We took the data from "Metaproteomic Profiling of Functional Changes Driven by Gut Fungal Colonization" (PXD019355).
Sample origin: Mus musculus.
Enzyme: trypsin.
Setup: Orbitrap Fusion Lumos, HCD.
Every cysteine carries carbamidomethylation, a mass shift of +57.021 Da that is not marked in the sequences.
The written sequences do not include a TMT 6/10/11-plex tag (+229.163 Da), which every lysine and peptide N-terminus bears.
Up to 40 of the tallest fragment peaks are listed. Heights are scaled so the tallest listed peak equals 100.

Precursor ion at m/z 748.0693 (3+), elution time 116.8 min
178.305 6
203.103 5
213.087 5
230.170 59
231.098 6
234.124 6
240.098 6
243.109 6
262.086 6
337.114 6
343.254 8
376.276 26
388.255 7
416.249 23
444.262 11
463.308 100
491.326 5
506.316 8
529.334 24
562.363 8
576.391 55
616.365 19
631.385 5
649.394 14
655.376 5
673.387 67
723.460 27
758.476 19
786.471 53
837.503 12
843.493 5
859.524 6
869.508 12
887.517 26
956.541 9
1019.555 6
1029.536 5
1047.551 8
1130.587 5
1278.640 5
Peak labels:
- TE-CO internal, 203.103
- TE-H2O internal, 213.087
- whole tag, 230.170
- TE internal, 231.098
- QN internal, 243.109
- TC internal, 262.086
- y1, 376.276
- a1, 388.255
- b1, 416.249
- y2, 463.308
- b2, 529.334
- y3, 576.391
- b3, 616.365
- b4-H2O, 655.376
- b4, 673.387
- y4, 723.460
- a5, 758.476
- b5, 786.471
- y5, 837.503
- a6, 859.524
- b6-H2O, 869.508
- b6, 887.517
- a7, 1019.555
- b7-H2O, 1029.536
- b7, 1047.551
- b8-H2O, 1130.587
Candidate peptides:
* WLSGLTCTEQNFISK (prob. 99%)
Modifications: only the fixed ones | Elemental formula: C95[13C]8H162N22[15N]2O29S | Monoisotopic mass: 2241.1869 Da | Precursor mass error: -0.4 ppm | Explained intensity: 85% | Bonds covered: 12 of 14 | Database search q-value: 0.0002 | From protein: S-formylglutathione hydrolase (Esd, Q9R0P3) | Precursor neutral mass: 2241.186 Da | Peptide ends: one end was not made by the enzyme